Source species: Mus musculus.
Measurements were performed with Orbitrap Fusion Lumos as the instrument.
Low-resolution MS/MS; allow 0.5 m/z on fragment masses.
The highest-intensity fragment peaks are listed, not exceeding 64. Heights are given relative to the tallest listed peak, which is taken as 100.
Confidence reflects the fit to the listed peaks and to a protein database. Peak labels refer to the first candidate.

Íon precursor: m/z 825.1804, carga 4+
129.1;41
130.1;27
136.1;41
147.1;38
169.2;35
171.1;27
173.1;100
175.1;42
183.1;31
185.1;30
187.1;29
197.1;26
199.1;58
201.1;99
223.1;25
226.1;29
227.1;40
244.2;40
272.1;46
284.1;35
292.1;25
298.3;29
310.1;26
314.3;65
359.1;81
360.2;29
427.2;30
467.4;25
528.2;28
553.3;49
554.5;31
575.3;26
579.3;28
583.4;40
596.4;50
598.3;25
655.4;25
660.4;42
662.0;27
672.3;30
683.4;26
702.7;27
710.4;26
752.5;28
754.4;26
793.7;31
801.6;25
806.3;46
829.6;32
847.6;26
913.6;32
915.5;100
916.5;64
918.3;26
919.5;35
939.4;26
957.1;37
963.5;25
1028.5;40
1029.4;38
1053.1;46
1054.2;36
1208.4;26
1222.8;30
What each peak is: no ion series assigned
Leading candidate: no confident match
Observed mass: 3296.692 Da